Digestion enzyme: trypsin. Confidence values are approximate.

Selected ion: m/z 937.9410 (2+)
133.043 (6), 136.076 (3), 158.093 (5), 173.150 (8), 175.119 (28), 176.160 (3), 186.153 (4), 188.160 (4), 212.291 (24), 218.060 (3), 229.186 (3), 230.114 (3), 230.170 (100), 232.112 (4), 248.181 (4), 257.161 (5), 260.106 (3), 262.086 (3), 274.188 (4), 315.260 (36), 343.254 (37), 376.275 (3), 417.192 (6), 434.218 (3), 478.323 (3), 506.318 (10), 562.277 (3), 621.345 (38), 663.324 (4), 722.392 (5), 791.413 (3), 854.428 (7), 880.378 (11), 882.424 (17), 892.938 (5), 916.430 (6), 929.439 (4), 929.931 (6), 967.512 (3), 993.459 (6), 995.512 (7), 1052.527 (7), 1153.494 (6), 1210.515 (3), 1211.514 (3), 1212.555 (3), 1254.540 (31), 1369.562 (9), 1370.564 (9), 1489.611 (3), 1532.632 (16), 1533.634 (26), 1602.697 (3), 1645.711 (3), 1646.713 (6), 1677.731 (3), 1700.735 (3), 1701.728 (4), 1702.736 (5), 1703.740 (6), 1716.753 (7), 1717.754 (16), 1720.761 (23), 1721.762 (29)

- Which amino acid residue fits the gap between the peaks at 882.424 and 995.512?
  Measured gap 113.088 versus residue mass 113.084: a match to leucine or isoleucine (L/I).

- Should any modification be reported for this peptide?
  Yes, the following: a TMT 6/10/11-plex tag on the N-terminus, carbamidomethylation on C5, carbamidomethylation on C8 and carbamidomethylation on C11.

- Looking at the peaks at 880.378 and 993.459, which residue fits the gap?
  Taking the difference yields 113.081, in agreement with leucine or isoleucine (L/I), residue mass 113.084.

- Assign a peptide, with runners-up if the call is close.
  [+229.1629]-IYDTC[+57.0215]IGC[+57.0215]TQC[+57.0215]VR
Assignment confidence: 0.99

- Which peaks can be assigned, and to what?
  tag ion: 230.170
b(3): 621.345
b(1): 343.254
a(1): 315.260
y(10): 1254.540
y(1): 175.119
y(12) 13C: 1533.634
b(5): 882.424
y(12): 1532.632
y(7): 880.378
b(2): 506.318
y(11) 13C: 1370.564
y(11): 1369.562
b(6): 995.512
a(5): 854.428
b(7): 1052.527
y(3)-NH3: 417.192
y(8): 993.459
y(9): 1153.494
C(cam) immonium: 133.043
y(2)-NH3: 257.161
b(4): 722.392
y(1)-NH3: 158.093
internal-C[+57.0215]V-CO: 232.112
y(5): 663.324
y(2): 274.188
Y immonium: 136.076
b(8): 1212.555
internal-GC[+57.0215]: 218.060
a(6): 967.512
internal-C[+57.0215]V: 260.106
y(4): 562.277
internal-TC[+57.0215]: 262.086
a(2): 478.323
internal-TQ: 230.114
y(3): 434.218

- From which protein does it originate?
  Photosystem I iron-sulfur center (psaC, Q31QV2), residues 7 to 19.

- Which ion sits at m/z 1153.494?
  m/z: 1153.494 | Ion: y(9) | Description: the last 9 residues (CIGCTQCVR), charge 1+

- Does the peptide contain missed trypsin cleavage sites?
  None were missed.